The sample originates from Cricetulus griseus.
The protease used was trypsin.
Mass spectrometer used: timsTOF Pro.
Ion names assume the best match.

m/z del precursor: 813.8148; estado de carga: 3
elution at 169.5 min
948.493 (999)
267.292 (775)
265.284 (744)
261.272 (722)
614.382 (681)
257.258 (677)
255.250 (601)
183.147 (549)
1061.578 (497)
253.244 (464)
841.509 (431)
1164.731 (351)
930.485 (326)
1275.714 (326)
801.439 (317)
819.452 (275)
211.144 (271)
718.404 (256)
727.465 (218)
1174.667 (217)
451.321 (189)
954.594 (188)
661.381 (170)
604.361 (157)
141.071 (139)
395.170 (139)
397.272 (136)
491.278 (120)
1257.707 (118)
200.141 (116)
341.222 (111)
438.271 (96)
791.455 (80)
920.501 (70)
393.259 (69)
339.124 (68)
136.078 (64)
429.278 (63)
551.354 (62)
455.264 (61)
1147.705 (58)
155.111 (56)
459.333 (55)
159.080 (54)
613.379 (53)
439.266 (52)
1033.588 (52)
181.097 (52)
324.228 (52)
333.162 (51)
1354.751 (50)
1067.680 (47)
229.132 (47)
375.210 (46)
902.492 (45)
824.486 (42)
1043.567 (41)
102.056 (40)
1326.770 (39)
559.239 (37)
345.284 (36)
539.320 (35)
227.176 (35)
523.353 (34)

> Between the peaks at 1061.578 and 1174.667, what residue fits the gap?
Between the peaks lies a gap of 113.089, matching leucine or isoleucine (L/I), for which the residue mass is 113.084.

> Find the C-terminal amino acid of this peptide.
K, that is, lysine.

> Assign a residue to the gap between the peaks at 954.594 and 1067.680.
A difference of 113.086 is observed; it matches leucine or isoleucine (L/I), residue mass 113.084.

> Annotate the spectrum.
451.321 = y(1) +K[TMTpro] | 614.382 = y(2) +Y | 727.465 = y(3) +I | 841.509 = y(4) +N | 954.594 = y(5) +L | 1067.680 = y(6) +L | 1164.731 = y(7) +P | 491.278 = b(2) +[TMTpro]-AD | 604.361 = b(3) +L | 661.381 = b(4) +G | 718.404 = b(5) +G | 819.452 = b(6) +T | 948.493 = b(7) +E | 1061.578 = b(8) +I | 1174.667 = b(9) +L | 1275.714 = b(10) +T | 824.486 = y(4)-NH3 | 1147.705 = y(7)-NH3 | 801.439 = b(6)-H2O | 930.485 = b(7)-H2O | 1043.567 = b(8)-H2O | 1257.707 = b(10)-H2O | 1354.751 = b(11)-H2O | 791.455 = a(6) | 920.501 = a(7) | 1033.588 = a(8) | 183.147 = internal PL-CO | 211.144 = internal PL | 227.176 = internal IL | 324.228 = internal PLL | 438.271 = internal PLLN | 551.354 = internal PLLNI | 102.056 = Imm-E | 136.078 = Imm-Y

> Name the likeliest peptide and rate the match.
#1 [TMTpro]-ADLGGTEILTPLLNIYK[TMTpro]: 99%

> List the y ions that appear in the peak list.
y1, y2, y3, y4, y5, y6 and y7.

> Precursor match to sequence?
The theoretical m/z is 813.8167, which gives an error of -2.3 ppm.

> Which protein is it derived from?
von Willebrand factor A domain-containing protein 5A (LOC100774045, A0A9J7GYI3), residues 419 to 435; the same sequence is also encoded elsewhere (other genes: 8).